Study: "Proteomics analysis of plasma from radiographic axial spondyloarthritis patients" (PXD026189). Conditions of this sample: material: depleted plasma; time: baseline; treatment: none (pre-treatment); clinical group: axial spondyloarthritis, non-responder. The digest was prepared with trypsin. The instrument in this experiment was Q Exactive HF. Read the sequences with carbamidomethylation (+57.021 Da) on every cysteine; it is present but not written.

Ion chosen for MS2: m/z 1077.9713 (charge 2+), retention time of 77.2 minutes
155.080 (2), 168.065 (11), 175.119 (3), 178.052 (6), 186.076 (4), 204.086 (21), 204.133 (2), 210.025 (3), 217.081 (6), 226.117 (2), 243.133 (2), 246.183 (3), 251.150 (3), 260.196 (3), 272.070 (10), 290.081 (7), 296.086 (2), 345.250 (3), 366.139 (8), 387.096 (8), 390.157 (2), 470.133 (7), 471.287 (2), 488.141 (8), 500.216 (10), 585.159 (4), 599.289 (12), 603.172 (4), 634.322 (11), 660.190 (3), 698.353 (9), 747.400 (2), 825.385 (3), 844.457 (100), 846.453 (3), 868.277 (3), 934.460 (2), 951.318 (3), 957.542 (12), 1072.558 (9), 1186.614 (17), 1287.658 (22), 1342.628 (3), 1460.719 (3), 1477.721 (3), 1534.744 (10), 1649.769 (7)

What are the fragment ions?
217.081 int DT, 246.183 y2, 272.070 b2-H2O, 290.081 b2, 345.250 y3, 387.096 b3-H2O, 488.141 b4-H2O, 500.216 int PICE, 603.172 b5-H2O, 634.322 y5, 660.190 b6-H2O, 698.353 int PICEVV, 747.400 y6, 825.385 y14++, 844.457 y7, 868.277 b7, 951.318 b8-H2O, 957.542 y8, 1072.558 y9, 1186.614 y10, 1287.658 y11, 1460.719 y12-NH3, 1477.721 y12, 1534.744 y13, 1649.769 y14

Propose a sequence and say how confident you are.
ECDTDGW(kyn)TNDIPICEVVK
Reliability: 90%
Other contenders: none found

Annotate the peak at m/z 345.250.
The signal at m/z 345.250 corresponds to y3, namely the last 3 residues (VVK), charge 1+.